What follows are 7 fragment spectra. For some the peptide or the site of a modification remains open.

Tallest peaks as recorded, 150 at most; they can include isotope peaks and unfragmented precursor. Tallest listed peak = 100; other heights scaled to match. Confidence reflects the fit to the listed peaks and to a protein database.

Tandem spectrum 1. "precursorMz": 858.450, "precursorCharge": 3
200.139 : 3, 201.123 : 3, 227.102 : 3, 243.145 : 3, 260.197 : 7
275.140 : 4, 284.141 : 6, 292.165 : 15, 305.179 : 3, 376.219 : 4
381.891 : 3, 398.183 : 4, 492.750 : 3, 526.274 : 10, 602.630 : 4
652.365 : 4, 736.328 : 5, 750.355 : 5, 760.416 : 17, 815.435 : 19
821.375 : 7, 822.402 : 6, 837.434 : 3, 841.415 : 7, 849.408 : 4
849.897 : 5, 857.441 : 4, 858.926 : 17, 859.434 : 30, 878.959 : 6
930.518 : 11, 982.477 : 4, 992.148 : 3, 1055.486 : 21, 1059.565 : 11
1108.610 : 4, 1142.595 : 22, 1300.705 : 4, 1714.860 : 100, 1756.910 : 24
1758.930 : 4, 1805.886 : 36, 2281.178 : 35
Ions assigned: 305.179 = y3; 376.219 = y4; 760.416 = y8; 930.518 = y10; 1059.565 = y11; 1300.705 = y14; 1756.910 = y18; 878.959 = y18²⁺; 292.165 = b2; 822.402 = b14²⁺; 275.140 = b2-NH3; 398.183 = int PWN; 526.274 = int KPWN
What it could be:
#1 YKPWNKPPFDAGLEGLGEVVATGK (good, 90%)

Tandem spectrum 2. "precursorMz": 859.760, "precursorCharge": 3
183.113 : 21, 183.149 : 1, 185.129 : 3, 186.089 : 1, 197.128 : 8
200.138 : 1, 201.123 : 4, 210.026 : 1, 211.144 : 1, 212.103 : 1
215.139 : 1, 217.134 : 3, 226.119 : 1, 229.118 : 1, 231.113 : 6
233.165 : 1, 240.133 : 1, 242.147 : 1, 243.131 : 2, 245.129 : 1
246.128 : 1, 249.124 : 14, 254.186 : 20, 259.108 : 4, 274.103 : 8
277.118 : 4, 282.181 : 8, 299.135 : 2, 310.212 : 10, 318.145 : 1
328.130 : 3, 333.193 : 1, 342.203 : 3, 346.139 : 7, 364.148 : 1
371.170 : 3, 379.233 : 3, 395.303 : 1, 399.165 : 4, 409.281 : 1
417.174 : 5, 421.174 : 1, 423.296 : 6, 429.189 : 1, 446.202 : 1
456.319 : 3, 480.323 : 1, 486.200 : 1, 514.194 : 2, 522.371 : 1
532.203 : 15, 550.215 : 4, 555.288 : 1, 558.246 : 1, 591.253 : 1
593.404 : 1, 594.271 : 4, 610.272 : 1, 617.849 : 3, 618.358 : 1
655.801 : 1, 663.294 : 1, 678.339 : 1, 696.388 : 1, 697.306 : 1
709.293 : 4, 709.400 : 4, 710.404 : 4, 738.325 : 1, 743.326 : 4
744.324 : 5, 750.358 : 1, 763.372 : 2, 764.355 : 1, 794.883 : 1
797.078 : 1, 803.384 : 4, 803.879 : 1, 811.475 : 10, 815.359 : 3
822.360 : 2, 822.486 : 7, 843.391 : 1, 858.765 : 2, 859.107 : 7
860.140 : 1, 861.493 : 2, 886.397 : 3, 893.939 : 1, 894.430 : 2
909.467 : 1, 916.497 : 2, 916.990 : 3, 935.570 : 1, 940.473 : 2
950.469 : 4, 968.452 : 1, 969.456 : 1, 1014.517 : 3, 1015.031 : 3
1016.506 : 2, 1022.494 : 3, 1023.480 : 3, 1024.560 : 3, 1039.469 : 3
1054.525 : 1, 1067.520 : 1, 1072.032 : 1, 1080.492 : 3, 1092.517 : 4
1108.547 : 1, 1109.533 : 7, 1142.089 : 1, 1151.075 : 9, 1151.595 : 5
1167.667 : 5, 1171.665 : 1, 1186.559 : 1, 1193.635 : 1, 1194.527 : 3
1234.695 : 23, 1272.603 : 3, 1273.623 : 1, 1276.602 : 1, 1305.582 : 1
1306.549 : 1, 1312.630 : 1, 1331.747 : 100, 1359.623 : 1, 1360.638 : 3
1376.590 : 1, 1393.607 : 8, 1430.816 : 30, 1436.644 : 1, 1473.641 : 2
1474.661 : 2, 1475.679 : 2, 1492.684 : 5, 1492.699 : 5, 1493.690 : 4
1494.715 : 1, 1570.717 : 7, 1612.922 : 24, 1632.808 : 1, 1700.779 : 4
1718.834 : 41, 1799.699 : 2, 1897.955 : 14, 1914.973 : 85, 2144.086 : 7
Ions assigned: 558.246 = y4; 744.324 = y5; 815.359 = y6; 886.397 = y7; 1080.492 = y9; 1194.527 = y10; 1393.607 = y12; 697.306 = y12²⁺; 1492.684 = y13; 803.384 = y14²⁺; 1718.834 = y15; 909.467 = y16²⁺; 1914.973 = y17; 1014.517 = y18²⁺; 1072.032 = y19²⁺; 1151.075 = y21²⁺; 277.118 = b2; 364.148 = b3; 550.215 = b5; 663.294 = b6; 1376.590 = y12-NH3; 1475.679 = y13-NH3; 738.325 = y13-NH3²⁺; 794.883 = y14-NH3²⁺; 1897.955 = y17-NH3; 1142.089 = y21-H2O²⁺; 259.108 = b2-H2O; 346.139 = b3-H2O; 417.174 = b4-H2O; 532.203 = b5-H2O; 249.124 = a2; 274.103 = int SAD; 310.212 = int IPV; 371.170 = int AQNG; 421.174 = int FSAD; 423.296 = int IPVL; 593.404 = int PVLIVA; 803.879 = y14²⁺ 13C; 1493.690 = y13 13C
What it could be:
#1 EFSADIPVLIVAQNGHAAWC[Carbamidomethyl]NHK (firm, 99%)

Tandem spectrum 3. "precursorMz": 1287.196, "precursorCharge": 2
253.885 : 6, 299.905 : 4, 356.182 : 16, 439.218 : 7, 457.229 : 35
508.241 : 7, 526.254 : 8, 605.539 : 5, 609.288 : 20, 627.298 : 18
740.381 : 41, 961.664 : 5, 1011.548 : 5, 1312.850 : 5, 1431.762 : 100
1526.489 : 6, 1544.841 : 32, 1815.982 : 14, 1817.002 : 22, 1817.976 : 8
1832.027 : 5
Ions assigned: 1431.762 = y13; 1544.841 = y14; 356.182 = b3; 457.229 = b4; 439.218 = b4-H2O; 526.254 = b5-H2O; 627.298 = b6-H2O; 740.381 = b7-H2O
What it could be:
#1 [Acetyl]-AELTSTLGTIIPTALSDIFHGFVK (tentative, 60%)
#2 anything else (tentative, 40%)

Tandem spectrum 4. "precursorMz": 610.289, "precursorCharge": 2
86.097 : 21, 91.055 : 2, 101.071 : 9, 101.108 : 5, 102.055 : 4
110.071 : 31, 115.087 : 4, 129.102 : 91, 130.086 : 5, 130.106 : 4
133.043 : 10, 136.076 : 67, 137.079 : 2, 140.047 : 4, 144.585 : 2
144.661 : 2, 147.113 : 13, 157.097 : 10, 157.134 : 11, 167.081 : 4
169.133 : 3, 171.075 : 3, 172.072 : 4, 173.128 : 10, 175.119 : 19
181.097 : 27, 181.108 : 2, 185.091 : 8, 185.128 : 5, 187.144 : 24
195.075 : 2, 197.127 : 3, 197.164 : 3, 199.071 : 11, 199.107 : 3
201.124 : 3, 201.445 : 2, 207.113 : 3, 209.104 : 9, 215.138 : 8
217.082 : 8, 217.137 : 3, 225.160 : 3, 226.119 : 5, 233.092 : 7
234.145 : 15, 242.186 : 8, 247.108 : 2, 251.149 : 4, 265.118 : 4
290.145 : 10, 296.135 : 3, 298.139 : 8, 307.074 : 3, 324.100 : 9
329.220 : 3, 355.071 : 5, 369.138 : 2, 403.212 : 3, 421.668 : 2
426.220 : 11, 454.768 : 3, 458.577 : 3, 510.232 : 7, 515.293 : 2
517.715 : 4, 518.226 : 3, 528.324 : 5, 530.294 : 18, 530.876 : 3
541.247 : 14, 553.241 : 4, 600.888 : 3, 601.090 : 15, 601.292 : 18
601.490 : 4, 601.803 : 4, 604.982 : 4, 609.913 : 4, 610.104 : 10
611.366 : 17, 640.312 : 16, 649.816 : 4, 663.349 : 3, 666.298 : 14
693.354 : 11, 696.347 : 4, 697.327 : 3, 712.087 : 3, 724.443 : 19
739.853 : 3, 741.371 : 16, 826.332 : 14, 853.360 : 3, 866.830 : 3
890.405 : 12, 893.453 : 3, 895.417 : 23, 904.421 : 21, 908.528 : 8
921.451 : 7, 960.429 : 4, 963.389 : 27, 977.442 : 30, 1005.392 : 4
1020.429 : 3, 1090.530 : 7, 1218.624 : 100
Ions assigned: 175.119 = y1; 426.220 = y4; 541.247 = y5; 640.312 = y6; 741.371 = y7; 904.421 = y8; 1090.530 = y10; 217.082 = b2; 199.071 = b2-H2O; 298.139 = b3-H2O; 102.055 = a1; 110.071 = imm. H; 136.076 = imm. Y; 137.079 = imm. Y 13C
What it could be:
#1 ESVYTVDGGHR (firm, 99%)

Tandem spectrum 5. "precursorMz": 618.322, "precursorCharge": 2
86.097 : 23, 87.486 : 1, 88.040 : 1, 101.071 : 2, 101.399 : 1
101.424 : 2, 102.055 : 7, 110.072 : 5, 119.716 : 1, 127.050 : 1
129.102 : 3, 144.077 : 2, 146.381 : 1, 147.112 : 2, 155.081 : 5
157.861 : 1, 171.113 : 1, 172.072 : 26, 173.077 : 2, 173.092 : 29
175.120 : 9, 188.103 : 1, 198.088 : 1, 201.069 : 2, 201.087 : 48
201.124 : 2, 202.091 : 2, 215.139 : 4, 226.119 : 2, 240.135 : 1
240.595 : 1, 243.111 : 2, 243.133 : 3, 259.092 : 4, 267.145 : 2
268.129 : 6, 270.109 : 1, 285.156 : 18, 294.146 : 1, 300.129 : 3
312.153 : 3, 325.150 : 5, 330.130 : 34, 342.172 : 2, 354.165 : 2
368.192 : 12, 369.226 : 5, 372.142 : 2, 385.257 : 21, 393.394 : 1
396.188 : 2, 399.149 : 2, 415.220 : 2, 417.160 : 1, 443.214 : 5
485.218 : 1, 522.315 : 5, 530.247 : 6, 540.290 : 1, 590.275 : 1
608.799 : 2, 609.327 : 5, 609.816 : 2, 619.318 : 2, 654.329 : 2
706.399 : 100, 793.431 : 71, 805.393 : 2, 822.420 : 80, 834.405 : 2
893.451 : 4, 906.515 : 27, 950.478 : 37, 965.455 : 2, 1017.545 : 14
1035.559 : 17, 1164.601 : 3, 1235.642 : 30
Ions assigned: 175.120 = y1; 385.257 = y3; 522.315 = y4; 706.399 = y6; 793.431 = y7; 906.515 = y8; 1035.559 = y9; 1164.601 = y10; 201.087 = b2; 330.130 = b3; 443.214 = b4; 530.247 = b5; 1017.545 = y9-H2O; 173.092 = a2; 415.220 = a4; 1235.642 = precursor; 201.124 = int LS; 215.139 = int EL-CO; 243.133 = int EL; 259.092 = int EE; 86.097 = imm. L/I; 102.055 = imm. E; 110.072 = imm. H; 202.091 = b2 13C
What it could be:
#1 AEELSPSHPIR (firm, 99%)

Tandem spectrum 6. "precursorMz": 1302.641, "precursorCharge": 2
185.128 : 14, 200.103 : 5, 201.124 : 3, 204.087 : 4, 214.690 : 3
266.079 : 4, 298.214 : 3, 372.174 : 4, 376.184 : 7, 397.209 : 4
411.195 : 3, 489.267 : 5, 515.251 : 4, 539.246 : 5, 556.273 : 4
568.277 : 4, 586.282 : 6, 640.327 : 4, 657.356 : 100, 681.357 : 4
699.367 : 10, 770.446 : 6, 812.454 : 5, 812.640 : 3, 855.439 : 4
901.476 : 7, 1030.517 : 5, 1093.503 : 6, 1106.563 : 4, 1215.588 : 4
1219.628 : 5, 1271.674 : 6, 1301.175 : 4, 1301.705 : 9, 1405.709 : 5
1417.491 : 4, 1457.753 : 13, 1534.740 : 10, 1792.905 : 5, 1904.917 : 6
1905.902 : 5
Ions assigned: 376.184 = y3; 489.267 = y4; 657.356 = y6; 770.446 = y7; 901.476 = y8; 1030.517 = y9; 1271.674 = y11; 1457.753 = y12; 200.103 = b2; 556.273 = b5; 855.439 = b7; 640.327 = y6-NH3; 411.195 = b4-NH3; 539.246 = b5-NH3; 185.128 = int AL; 397.209 = int PALD
What it could be:
#1 AQIDQWLEYWQIEMIPALDNK (firm, 99%)

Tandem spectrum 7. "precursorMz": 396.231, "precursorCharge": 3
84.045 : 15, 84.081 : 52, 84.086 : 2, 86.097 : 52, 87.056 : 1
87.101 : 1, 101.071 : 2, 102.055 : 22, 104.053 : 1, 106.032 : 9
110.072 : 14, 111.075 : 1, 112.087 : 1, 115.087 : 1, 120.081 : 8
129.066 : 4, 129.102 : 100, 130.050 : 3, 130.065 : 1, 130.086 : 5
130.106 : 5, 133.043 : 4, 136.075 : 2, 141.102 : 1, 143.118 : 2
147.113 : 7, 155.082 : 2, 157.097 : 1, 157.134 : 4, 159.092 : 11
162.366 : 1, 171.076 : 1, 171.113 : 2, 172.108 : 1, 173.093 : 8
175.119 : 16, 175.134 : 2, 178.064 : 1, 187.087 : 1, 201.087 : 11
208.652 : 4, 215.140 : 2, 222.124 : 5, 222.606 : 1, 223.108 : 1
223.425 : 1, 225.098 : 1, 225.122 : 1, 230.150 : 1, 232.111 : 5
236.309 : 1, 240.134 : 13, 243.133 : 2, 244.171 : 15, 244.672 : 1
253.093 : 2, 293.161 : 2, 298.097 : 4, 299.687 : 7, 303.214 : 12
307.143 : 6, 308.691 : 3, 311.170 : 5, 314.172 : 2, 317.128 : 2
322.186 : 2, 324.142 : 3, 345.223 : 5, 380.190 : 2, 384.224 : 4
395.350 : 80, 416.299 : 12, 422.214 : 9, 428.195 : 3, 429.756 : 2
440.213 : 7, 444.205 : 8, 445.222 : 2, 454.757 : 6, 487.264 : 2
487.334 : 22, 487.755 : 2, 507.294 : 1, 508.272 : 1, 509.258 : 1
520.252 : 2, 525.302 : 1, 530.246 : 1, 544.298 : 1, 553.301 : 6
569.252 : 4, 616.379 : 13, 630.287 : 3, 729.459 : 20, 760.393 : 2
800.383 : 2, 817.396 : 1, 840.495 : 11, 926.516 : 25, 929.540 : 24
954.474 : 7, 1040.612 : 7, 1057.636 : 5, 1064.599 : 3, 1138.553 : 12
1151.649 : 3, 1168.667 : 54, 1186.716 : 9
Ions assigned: 147.113 = y1; 303.214 = y2; 416.299 = y3; 208.652 = y3²⁺; 487.334 = y4; 244.171 = y4²⁺; 616.379 = y5; 308.691 = y5²⁺; 129.102 = y1-H2O; 130.086 = y1-NH3; 299.687 = y5-H2O²⁺; 553.301 = b6-H2O; 314.172 = int EAI; 84.045 = imm. E-H2O; 84.081 = imm. K-NH3; 86.097 = imm. L/I; 102.055 = imm. E; 112.087 = imm. R-NH3; 87.101 = imm. L/I 13C; 244.672 = y4²⁺ 13C
What it could be:
#1 VTVEAAEAIRK (good, 95%)

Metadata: This sample is of Nematostella vectensis origin. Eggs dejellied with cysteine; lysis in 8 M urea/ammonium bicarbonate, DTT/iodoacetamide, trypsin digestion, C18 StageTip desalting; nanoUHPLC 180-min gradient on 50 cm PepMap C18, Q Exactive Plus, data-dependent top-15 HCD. Enzyme used for proteolysis: trypsin. The software merged each recognised isotope cluster into one peak at charge 1.